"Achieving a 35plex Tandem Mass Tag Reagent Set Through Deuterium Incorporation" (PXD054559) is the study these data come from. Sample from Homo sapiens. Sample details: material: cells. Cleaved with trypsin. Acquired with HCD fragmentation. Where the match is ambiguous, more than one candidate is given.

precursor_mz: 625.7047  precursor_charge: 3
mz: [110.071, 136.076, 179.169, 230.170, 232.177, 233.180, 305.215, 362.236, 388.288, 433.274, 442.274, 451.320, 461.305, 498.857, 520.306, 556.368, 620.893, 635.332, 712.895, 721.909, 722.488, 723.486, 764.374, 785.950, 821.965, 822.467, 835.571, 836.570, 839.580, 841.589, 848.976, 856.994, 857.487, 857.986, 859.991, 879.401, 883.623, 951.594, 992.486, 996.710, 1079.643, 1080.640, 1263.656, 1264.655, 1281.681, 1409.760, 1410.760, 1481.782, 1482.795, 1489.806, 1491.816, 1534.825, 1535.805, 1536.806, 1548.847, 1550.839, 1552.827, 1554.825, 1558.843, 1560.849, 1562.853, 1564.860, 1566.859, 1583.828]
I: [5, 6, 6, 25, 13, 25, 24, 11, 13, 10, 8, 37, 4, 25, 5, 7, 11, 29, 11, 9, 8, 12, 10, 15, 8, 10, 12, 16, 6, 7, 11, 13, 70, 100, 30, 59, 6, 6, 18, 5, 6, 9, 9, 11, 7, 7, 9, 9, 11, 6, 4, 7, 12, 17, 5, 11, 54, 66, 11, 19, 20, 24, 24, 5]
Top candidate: (+304.21)-GASDEDIK(+304.21)K(+304.21)
Certainty: 70%
Alternatives: (+304.21)-GASDEDLK(+304.21)K(+304.21), probability 30%
Marked peaks (top candidate): 451.32 is y1 +K(+304.21), 883.62 is y2 +K(+304.21), 996.71 is y3 +I, 498.86 is y3²⁺, 556.37 is y4²⁺ +D, 620.89 is y5²⁺ +E, 362.24 is b1 +(+304.21)-G, 433.27 is b2 +A, 520.31 is b3 +S, 635.33 is b4 +D, 764.37 is b5 +E, 879.40 is b6 +D, 992.49 is b7 +I, 712.90 is b8²⁺ +K(+304.21), 305.22 is intact tag